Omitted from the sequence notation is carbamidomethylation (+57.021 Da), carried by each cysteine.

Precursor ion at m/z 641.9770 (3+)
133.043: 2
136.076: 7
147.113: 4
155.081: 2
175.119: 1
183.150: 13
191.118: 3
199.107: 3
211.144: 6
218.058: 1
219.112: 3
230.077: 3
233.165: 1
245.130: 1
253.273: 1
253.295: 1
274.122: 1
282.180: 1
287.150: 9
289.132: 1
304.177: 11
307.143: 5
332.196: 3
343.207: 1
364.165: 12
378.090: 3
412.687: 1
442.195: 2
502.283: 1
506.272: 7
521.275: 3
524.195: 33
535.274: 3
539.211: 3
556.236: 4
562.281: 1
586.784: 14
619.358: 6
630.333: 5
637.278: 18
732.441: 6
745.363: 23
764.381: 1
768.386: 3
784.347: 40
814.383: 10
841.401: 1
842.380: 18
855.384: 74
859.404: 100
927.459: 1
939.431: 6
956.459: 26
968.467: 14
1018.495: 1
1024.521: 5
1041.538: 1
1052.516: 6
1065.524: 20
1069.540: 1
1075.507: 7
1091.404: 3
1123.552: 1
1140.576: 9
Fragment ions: b7 859.404, y7 855.384, y6 784.347, y4 524.195, b8 956.459, b6 745.363, y9 1065.524, b7-NH3 842.380, y5 637.278, y8 968.467, PL-CO internal 183.150, y3 364.165, b2 304.177, b2-NH3 287.150, b10 1140.576, b8-NH3 939.431, PL internal 211.144, b9-NH3 1052.516, y2 307.143, b5 630.333, PTQDN internal 556.236, y1 147.113, b9++ 535.274, AF internal 219.112, PT internal 199.107, DN internal 230.077, AF-CO internal 191.118, LAF internal 332.196, CGC internal 378.090, PTQD internal 442.195, imm. C(cam) 133.043, b9 1069.540, b10-NH3++ 562.281, LC internal 274.122, b7-H2O 841.401, CG internal 218.058, b10-NH3 1123.552, PLA internal 282.180, y2-H2O 289.132
Likeliest peptide: FRPTQDNPLAFLCGCK
Reliability: near certain
Next best: none found
Molecular formula: C84H130N24O24S2
Theoretical neutral mass: 1922.9131 Da
Precursor mass error: -2.1 ppm
Explained intensity: 84%
Protein: Iron-binding zinc finger CDGSH type domain-containing protein (NEMVEDRAFT_v1g81828, A7RHW5)
Species: Nematostella vectensis
Order not shown by the fragments: F1-R2, P3-Q5

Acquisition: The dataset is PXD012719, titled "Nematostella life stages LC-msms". The material is from Nematostella vectensis. Protease used: trypsin. For these measurements the instrument was Q Exactive. These are deconvoluted peaks, so an ion of higher charge, the precursor included, can appear at its 1+ m/z.